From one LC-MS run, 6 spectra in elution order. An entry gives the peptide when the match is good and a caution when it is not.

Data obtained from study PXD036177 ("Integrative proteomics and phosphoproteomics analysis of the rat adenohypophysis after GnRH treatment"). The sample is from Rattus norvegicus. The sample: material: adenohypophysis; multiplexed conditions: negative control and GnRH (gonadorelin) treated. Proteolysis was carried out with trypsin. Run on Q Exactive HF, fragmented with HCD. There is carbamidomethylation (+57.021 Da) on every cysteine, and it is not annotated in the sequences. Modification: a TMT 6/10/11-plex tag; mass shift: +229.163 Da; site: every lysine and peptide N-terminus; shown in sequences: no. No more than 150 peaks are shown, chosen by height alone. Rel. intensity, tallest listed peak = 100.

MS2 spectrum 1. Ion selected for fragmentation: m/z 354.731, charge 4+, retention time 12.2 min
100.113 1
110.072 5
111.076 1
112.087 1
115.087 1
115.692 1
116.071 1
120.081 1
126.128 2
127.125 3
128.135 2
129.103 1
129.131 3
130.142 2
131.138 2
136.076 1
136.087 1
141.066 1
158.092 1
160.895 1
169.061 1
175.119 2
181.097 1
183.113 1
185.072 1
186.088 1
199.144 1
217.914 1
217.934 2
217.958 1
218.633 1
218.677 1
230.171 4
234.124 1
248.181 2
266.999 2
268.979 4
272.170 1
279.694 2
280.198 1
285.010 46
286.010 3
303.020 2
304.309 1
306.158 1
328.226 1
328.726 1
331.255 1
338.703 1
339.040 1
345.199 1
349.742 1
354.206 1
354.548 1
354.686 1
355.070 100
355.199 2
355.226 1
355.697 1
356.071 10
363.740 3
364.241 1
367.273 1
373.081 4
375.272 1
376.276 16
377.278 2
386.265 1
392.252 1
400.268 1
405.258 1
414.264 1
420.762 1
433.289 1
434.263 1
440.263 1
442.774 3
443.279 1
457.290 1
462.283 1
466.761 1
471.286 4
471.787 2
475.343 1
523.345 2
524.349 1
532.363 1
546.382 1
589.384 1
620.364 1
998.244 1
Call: AAVALAGTGVK, probability 70%; or none of these, probability 30%
Assigned peaks: 126.128 tag reporter, 127.125 tag reporter, 128.135 tag reporter, 129.131 tag reporter, 130.142 tag reporter, 131.138 tag reporter, 230.171 intact tag, 376.276 y1, 377.278 y1 M+1, 475.343 y2, 532.363 y3

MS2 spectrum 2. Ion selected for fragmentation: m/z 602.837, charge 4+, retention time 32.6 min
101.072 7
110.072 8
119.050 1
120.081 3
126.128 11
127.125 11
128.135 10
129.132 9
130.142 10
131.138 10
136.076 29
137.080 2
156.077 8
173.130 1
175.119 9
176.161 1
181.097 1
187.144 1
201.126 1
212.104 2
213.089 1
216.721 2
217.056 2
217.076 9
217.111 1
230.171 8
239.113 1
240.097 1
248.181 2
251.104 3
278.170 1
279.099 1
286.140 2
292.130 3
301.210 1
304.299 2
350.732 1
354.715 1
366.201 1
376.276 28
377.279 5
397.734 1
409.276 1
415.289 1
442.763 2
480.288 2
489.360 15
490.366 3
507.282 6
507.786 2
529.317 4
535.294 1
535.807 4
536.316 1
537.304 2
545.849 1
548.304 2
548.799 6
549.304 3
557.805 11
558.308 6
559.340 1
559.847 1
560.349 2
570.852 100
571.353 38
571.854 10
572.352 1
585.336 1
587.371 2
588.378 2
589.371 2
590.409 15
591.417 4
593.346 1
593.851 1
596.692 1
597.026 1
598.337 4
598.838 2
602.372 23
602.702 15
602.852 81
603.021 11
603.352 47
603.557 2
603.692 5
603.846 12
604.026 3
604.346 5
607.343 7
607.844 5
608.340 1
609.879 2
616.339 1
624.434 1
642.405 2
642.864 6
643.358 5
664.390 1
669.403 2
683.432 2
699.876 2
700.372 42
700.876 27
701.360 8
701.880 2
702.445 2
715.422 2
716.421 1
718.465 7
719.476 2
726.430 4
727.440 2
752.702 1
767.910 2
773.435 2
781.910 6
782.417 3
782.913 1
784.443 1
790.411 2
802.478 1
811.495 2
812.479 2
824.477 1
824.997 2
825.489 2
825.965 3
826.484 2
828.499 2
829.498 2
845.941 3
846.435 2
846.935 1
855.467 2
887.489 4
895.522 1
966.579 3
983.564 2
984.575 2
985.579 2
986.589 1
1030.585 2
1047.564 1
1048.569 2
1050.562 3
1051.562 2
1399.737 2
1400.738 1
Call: RVEAAQETVADYQQTIK, probability 99%
PTMs: only the fixed ones; Elemental formula: C99[13C]8H176N26[15N]2O34
Assigned peaks: 101.072 imm. Q, 126.128 tag reporter, 127.125 tag reporter, 128.135 tag reporter, 129.132 tag reporter, 130.142 tag reporter, 131.138 tag reporter, 136.076 imm. Y, 137.080 imm. Y M+1, 230.171 intact tag, 286.140 int(VAD), 350.732 y4-H2O++, 376.276 y1, 377.279 y1 M+1, 442.763 b6++, 489.360 y2, 490.366 y2 M+1, 507.282 b7++, 507.786 b7++ M+1, 548.799 b8-H2O++, 549.304 b8-H2O++ M+1, 557.805 b8++, 558.308 b8++ M+1, 590.409 y3, 591.417 y3 M+1, 598.337 y8++, 598.838 y8++ M+1, 607.343 b9++, 607.844 b9++ M+1, 608.340 b9++ M+2, 642.864 b10++, 700.372 b11++, 700.876 b11++ M+1, 718.465 y4, 781.910 b12++, 782.417 b12++ M+1, 782.913 b12++ M+2, 829.498 y5-NH3, 845.941 b13++, 846.435 b13++ M+1, 846.935 b13++ M+2, 1399.737 b11, 1400.738 b11 M+1
Likely co-fragmented peptide: AADKDNCFATEGPNLVAR [z=4] - 175.119 y1, 572.352 y5, 669.403 y6, 726.430 y7, 855.467 y8

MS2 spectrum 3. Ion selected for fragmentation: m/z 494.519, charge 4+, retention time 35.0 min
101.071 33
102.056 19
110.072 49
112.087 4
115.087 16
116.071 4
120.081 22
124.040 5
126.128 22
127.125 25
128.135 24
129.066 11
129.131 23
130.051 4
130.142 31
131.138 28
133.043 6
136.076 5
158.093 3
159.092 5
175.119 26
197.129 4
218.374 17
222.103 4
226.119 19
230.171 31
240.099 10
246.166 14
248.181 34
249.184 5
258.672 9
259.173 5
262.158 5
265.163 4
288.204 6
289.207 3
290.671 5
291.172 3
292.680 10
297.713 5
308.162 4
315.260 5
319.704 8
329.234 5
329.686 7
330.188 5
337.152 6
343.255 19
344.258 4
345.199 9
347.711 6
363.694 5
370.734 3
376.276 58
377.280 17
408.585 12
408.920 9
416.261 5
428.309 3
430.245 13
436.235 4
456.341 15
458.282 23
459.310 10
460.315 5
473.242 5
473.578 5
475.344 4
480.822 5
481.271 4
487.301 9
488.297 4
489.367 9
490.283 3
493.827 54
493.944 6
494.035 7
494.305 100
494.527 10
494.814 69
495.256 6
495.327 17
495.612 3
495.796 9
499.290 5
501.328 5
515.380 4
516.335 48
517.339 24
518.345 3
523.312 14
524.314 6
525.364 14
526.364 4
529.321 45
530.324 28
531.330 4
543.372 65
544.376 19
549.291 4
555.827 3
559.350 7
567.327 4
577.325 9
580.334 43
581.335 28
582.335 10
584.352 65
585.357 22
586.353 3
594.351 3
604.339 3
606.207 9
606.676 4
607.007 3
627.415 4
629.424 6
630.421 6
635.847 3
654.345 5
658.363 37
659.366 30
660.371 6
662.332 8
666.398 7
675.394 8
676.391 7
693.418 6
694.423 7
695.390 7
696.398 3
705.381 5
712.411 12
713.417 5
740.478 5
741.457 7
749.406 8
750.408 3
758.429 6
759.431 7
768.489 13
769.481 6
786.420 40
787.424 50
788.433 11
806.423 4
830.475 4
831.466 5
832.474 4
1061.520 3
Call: AEFQCLEQNHLK, probability 90%
PTMs: only the fixed ones; Elemental formula: C81[13C]8H141N21[15N]2O25S; Taxon: Rattus norvegicus
Assigned peaks: 101.071 imm. Q, 102.056 imm. E, 110.072 imm. H, 120.081 imm. F, 126.128 tag reporter, 127.125 tag reporter, 128.135 tag reporter, 129.131 tag reporter, 130.142 tag reporter, 131.138 tag reporter, 133.043 imm. C(cam), 230.171 intact tag, 370.734 y4++, 376.276 y1, 377.280 y1 M+1, 430.245 b2, 489.367 y2, 490.283 y6-H2O++, 499.290 y6++, 555.827 y7++, 577.325 b3, 635.847 y8++, 705.381 b4, 740.478 y4
Likely co-fragmented peptide: DIAEQLGM[Oxidation]K [z=3] - 458.282 b2, 523.312 y2, 529.321 b3, 580.334 y3, 658.363 b4, 693.418 y4, 786.420 b5

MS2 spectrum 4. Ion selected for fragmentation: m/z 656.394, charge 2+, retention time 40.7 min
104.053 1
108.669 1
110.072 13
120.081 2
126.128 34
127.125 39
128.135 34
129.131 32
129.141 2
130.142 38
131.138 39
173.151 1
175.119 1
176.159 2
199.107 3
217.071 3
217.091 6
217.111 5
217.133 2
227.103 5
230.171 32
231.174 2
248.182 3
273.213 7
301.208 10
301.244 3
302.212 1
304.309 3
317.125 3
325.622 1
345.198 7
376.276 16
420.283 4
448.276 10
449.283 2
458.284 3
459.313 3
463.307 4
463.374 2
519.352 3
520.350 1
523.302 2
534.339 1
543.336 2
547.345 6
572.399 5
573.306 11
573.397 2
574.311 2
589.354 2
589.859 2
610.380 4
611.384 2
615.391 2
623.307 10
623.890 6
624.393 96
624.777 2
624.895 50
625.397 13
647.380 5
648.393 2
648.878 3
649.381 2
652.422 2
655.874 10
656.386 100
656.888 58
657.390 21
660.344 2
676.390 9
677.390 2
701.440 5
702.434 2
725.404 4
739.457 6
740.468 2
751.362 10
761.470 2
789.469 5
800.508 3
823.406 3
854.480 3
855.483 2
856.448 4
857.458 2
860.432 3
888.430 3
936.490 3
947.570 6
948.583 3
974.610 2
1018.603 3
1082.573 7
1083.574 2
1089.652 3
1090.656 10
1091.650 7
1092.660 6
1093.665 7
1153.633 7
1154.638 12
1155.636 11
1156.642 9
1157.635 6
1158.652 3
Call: AFVELM[Oxidation]K, probability 99%
PTMs: oxidation on M6; Elemental formula: C55[13C]8H104N10[15N]2O15S; Taxon: Rattus norvegicus
Assigned peaks: 104.053 imm. M, 120.081 imm. F, 126.128 tag reporter, 127.125 tag reporter, 128.135 tag reporter, 129.131 tag reporter, 129.141 tag reporter, 130.142 tag reporter, 131.138 tag reporter, 230.171 intact tag, 231.174 intact tag M+1, 273.213 a1, 301.208 b1, 302.212 b1 M+1, 376.276 y1, 420.283 a2, 448.276 b2, 449.283 b2 M+1, 459.313 y2-CH4SO, 519.352 a3, 520.350 a3 M+1, 523.302 y2, 547.345 b3, 572.399 y3-CH4SO, 573.397 y3-CH4SO M+1, 624.393 precursor-CH4SO++, 624.895 precursor-CH4SO++ M+1, 625.397 precursor-CH4SO++ M+2, 647.380 precursor-H2O++, 648.393 a4, 676.390 b4, 677.390 b4 M+1, 701.440 y4-CH4SO, 789.469 b5, 800.508 y5-CH4SO
Likely co-fragmented peptide: DLDSYLK [z=2] - 458.284 b2, 573.306 b3, 652.422 y3, 660.344 b4, 739.457 y4, 823.406 b5, 854.480 y5, 936.490 b6

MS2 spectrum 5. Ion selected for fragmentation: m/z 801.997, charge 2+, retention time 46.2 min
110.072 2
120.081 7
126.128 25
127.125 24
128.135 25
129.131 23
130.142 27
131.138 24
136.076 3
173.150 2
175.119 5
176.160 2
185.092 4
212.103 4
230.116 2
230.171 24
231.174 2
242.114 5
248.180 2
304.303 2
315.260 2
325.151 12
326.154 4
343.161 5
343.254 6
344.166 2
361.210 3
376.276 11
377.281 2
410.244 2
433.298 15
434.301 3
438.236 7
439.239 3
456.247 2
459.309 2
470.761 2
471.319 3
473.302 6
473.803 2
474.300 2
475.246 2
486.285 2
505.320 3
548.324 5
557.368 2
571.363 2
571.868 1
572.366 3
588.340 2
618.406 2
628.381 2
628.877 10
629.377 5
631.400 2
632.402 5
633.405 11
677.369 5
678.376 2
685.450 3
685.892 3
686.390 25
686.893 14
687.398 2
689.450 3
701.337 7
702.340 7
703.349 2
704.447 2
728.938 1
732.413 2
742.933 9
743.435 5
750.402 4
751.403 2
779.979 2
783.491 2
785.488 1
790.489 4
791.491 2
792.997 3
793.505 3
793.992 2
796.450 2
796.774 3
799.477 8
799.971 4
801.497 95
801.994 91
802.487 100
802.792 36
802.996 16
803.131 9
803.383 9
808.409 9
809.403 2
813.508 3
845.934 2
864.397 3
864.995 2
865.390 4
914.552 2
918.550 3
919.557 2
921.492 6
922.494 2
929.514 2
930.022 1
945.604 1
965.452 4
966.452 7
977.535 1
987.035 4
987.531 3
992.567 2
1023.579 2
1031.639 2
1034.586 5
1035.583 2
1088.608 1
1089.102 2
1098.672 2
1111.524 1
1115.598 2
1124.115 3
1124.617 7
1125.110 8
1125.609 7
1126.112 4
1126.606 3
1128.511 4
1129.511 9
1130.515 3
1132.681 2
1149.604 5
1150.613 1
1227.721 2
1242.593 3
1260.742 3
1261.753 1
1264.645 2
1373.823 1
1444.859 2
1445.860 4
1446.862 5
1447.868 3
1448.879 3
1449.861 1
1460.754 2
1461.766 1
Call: LQTLQTALEK, probability 90%
PTMs: only the fixed ones; Elemental formula: C66[13C]8H129N15[15N]2O21
Assigned peaks: 126.128 tag reporter, 127.125 tag reporter, 128.135 tag reporter, 129.131 tag reporter, 130.142 tag reporter, 131.138 tag reporter, 230.171 intact tag, 231.174 intact tag M+1, 315.260 a1, 343.254 b1, 376.276 y1, 377.281 y1 M+1, 471.319 b2, 505.320 y2, 572.366 b3, 618.406 y3, 685.450 b4, 689.450 y4, 790.489 y5, 791.491 y5 M+1, 792.997 precursor-H2O++, 793.505 precursor-H2O++ M+1, 801.994 precursor++, 813.508 b5, 914.552 b6, 918.550 y6, 919.557 y6 M+1, 1031.639 y7, 1098.672 b8, 1132.681 y8, 1227.721 b9, 1260.742 y9, 1261.753 y9 M+1

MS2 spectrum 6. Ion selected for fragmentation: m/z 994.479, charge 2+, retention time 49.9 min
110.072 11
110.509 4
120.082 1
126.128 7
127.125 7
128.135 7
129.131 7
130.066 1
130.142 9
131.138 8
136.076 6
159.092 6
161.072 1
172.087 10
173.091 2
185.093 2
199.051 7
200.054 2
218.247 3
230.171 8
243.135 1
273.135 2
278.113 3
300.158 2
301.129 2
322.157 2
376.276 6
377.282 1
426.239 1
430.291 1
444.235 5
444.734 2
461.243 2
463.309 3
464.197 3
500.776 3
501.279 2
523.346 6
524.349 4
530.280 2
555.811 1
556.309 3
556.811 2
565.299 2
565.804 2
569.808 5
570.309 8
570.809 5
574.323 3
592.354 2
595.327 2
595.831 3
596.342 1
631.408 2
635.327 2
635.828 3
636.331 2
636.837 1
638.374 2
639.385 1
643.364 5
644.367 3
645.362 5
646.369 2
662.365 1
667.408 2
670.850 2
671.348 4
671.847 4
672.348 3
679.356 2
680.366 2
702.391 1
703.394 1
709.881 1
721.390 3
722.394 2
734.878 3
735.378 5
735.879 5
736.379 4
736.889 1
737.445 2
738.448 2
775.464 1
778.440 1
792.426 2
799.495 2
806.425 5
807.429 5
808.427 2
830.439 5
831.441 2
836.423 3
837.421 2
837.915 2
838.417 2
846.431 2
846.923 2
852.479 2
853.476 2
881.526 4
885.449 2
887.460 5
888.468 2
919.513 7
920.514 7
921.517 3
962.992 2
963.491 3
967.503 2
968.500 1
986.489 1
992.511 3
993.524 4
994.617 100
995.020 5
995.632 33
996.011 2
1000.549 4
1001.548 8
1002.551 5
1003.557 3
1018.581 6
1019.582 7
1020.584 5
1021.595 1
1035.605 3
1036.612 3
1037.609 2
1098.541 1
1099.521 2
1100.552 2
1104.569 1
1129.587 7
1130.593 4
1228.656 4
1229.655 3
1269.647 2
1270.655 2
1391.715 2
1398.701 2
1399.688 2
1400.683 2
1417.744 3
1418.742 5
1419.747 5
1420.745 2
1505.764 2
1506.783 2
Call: CALAGQGLEVYNWYD, probability 99%
PTMs: only the fixed ones; Elemental formula: C87[13C]4H131N20[15N]O27S; Taxon: Rattus norvegicus
Assigned peaks: 126.128 tag reporter, 127.125 tag reporter, 128.135 tag reporter, 129.131 tag reporter, 130.142 tag reporter, 131.138 tag reporter, 136.076 imm. Y, 159.092 imm. W, 230.171 intact tag, 461.243 b2, 556.309 b3-H2O, 574.323 b3, 645.362 b4, 646.369 b4 M+1, 702.391 b5, 830.439 b6, 831.441 b6 M+1, 887.460 b7, 888.468 b7 M+1, 1000.549 b8, 1129.587 b9, 1130.593 b9 M+1, 1228.656 b10, 1229.655 b10 M+1, 1391.715 b11, 1505.764 b12